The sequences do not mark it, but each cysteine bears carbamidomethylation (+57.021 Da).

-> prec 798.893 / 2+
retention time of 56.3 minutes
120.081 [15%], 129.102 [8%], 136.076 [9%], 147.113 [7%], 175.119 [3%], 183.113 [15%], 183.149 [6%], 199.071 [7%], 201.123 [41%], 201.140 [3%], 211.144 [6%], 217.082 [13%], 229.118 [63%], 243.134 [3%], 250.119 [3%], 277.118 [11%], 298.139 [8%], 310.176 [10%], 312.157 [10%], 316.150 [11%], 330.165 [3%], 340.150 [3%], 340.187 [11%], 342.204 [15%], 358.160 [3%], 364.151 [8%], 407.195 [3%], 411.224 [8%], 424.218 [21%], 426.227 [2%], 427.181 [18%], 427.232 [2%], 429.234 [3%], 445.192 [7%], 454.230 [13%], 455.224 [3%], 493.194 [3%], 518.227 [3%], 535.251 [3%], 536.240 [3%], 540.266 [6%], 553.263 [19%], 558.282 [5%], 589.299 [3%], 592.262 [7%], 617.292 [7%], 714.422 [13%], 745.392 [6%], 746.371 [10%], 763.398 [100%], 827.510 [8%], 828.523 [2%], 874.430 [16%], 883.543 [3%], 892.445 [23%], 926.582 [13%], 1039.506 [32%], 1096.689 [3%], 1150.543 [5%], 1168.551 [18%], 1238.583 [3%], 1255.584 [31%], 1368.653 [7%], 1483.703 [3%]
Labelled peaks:
m/z 147.11: y1
m/z 310.18: y2
m/z 424.22: y3
m/z 553.26: y4
m/z 763.40: y6
m/z 892.45: y7
m/z 1039.51: y8
m/z 1168.55: y9
m/z 1255.58: y10
m/z 1368.65: y11
m/z 1483.70: y12
m/z 229.12: b2
m/z 342.20: b3
m/z 429.23: b4
m/z 558.28: b5
m/z 129.10: y1-H2O
m/z 407.20: y3-NH3
m/z 535.25: y4-H2O
m/z 536.24: y4-NH3
m/z 745.39: y6-H2O
m/z 746.37: y6-NH3
m/z 874.43: y7-H2O
m/z 1150.54: y9-H2O
m/z 411.22: b4-H2O
m/z 540.27: b5-H2O
m/z 201.12: a2
m/z 183.15: internal PL-CO
m/z 199.07: internal SE-H2O
m/z 211.14: internal PL
m/z 217.08: internal SE
m/z 243.13: internal LE
m/z 277.12: internal EF
m/z 298.14: internal DLS-H2O
m/z 312.16: internal LSE-H2O
m/z 316.15: internal DLS
m/z 330.17: internal LSE
m/z 340.19: internal EPL
m/z 364.15: internal SEF
m/z 445.19: internal DLSE
m/z 454.23: internal PLEN
m/z 493.19: internal SEFE
m/z 617.29: internal PLENY
m/z 120.08: imm(F)
m/z 136.08: imm(Y)
ID: IDLSEFEPLENYK
Est. probability: 99%
Modifications: none | Monoisotopic mass: 1595.7719 Da | Share of listed intensity explained: 84% | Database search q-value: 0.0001 | Source protein: Phosphatidylserine decarboxylase proenzyme (psd, Q9ZJN0) | Species: Helicobacter pylori | Measured neutral mass: 1595.771 Da | Residues the ladder does not order: P8-L9

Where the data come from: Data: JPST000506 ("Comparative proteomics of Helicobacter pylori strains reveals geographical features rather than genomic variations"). Recorded for this sample: organism: Helicobacter pylori. The sample was digested using trypsin.